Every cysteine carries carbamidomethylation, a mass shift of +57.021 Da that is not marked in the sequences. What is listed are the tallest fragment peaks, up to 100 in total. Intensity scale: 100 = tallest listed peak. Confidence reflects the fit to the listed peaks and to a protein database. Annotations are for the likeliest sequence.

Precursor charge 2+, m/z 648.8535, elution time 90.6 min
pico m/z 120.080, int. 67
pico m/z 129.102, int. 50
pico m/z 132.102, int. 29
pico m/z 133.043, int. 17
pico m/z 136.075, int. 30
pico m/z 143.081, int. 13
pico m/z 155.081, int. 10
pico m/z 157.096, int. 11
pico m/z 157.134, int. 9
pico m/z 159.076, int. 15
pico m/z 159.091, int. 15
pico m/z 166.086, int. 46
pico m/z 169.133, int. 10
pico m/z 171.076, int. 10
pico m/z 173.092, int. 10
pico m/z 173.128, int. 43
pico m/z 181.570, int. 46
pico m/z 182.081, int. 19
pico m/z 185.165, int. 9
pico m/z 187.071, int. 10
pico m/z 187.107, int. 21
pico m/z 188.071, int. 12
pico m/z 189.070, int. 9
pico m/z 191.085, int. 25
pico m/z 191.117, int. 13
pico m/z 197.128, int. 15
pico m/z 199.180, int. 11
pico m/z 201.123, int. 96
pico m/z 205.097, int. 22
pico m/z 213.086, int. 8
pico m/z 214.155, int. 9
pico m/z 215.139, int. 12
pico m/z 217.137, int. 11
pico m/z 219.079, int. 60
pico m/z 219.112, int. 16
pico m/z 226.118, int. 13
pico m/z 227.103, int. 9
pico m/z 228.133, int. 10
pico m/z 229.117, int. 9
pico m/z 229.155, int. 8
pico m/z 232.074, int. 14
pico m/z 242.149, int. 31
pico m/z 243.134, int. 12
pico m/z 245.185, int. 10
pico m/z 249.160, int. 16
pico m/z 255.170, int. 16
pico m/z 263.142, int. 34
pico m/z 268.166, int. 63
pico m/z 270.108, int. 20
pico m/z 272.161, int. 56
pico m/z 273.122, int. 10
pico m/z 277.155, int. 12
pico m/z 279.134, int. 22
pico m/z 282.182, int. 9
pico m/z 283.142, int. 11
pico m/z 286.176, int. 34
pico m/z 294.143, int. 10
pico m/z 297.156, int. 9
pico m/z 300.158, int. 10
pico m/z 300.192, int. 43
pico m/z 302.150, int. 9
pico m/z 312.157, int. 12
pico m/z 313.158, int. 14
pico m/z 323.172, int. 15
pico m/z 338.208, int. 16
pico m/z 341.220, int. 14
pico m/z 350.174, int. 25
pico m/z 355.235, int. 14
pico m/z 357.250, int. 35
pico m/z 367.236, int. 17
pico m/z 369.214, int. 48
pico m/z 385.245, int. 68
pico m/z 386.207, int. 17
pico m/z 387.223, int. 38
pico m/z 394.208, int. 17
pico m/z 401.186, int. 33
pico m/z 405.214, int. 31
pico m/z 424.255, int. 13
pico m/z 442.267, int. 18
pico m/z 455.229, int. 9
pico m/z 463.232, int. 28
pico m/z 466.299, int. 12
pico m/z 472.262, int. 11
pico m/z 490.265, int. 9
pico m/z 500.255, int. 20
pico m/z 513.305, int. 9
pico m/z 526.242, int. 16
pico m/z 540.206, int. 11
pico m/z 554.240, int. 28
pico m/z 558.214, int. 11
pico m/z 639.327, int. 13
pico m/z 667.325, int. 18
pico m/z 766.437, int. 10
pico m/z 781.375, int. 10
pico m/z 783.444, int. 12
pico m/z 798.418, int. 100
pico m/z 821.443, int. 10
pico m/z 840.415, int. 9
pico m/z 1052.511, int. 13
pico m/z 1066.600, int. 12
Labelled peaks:
y1: 132.10
y2: 245.19
y3: 405.21
y7: 798.42
b2: 173.09
b3: 272.16
b4: 385.25
b8: 821.44
b10: 1052.51
b2-H2O: 155.08
b4-H2O: 367.24
a4: 357.25
C(cam) immonium: 133.04
Interpretation: TAVINPPQACIL (55%); SAIINPPQACIL (35%)
Precursor neutral mass: 1295.692 Da

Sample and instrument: The specimen is from Homo sapiens. The protease used was chymotrypsin. Acquisition: HCD on Orbitrap Eclipse.